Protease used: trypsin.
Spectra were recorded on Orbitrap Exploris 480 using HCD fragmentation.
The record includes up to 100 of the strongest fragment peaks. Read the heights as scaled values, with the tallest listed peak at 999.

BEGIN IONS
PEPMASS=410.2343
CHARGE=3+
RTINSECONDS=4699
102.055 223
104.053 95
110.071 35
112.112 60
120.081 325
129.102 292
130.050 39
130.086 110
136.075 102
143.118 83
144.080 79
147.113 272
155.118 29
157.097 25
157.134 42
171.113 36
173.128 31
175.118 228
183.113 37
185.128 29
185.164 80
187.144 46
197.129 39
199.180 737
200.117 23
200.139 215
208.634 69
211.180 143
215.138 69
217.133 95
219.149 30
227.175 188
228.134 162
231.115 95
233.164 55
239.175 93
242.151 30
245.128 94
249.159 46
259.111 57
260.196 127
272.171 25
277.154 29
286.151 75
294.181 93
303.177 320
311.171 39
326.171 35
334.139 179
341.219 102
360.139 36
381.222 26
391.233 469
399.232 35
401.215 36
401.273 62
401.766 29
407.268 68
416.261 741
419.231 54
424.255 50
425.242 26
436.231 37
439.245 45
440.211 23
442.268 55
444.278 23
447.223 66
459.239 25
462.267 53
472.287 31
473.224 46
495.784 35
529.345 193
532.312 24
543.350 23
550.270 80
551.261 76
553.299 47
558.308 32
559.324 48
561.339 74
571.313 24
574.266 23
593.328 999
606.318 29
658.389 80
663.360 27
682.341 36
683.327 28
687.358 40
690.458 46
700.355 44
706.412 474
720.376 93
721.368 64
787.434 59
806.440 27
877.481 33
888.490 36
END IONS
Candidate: NLLTEEILQR
How sure: secure
Next best: none in contention
Error: -1.0 ppm | Explained intensity: 29% | Bond coverage: 8 of 9 | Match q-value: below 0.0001 | Source protein: Tyrosine--tRNA ligase (tyrS, A0A414KYQ1) | Protein's organism: Bacteroides intestinalis | Neutral mass: 1227.681 Da
Fragment annotation:
- 175.118: y1 +R
- 303.177: y2 +Q
- 416.261: y3 +L
- 208.634: y3^2
- 529.345: y4 +I
- 658.389: y5 +E
- 787.434: y6 +E
- 888.490: y7 +T
- 228.134: b2 +NL
- 341.219: b3 +L
- 442.268: b4 +T
- 571.313: b5 +E
- 700.355: b6 +E
- 286.151: y2-NH3
- 399.232: y3-NH3
- 436.231: y7-NH3^2
- 424.255: b4-H2O
- 425.242: b4-NH3
- 553.299: b5-H2O
- 682.341: b6-H2O
- 683.327: b6-NH3
- 200.139: a2
- 360.139: TEE internal
- 473.224: LTEE internal
- 102.055: imm E